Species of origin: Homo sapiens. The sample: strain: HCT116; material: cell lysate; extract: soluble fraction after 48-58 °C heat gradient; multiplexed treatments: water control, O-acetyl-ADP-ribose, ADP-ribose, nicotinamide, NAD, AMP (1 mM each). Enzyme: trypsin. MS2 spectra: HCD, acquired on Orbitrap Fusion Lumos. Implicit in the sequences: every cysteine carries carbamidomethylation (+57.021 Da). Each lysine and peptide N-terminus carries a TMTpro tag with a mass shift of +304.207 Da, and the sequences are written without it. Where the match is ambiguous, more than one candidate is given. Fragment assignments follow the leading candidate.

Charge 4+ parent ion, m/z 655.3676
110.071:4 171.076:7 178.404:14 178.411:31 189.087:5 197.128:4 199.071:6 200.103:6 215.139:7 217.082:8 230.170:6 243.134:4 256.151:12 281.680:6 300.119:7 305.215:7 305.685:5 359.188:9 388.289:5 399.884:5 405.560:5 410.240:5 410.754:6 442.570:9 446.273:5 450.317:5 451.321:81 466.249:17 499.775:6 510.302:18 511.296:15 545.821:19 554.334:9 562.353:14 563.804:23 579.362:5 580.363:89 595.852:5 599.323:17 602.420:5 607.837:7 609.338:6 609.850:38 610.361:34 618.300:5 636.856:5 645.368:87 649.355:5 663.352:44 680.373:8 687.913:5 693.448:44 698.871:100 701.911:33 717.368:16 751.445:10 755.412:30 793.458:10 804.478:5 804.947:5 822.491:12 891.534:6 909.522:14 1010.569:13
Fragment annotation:
451.321 → y1
580.363 → y2
693.448 → y3
822.491 → y4
909.522 → y5
1010.569 → y6
618.300 → b2
717.368 → b3
359.188 → b3 2+
499.775 → b6 2+
563.804 → b7 2+
599.323 → b8 2+
663.352 → b9 2+
698.871 → b10 2+
755.412 → b11 2+
804.947 → b12 2+
562.353 → y2-H2O
281.680 → y2-H2O 2+
804.478 → y4-H2O
171.076 → internal TS-H2O
189.087 → internal TS
197.128 → internal VP
199.071 → internal SE-H2O
200.103 → internal AQ
215.139 → internal EL-CO
217.082 → internal SE
243.134 → internal EL
410.240 → internal PLAQ
609.338 → internal PLAQAQ
110.071 → Imm-H
305.215 → intact tag
Best candidate: CH[+15.9949]VPLAQAQALVTSELEK
Chance of being right: 90%
Mass error: +0.7 ppm
Intensity explained: 57%
Backbone bonds with an ion: 14 of 17
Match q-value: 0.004
Source protein: Protein FAM136A (FAM136A, Q96C01)
Location: 57-74
Taxon: Homo sapiens
Precursor neutral mass: 2617.441 Da
Residues the ladder does not order: C1-H2, P4-A6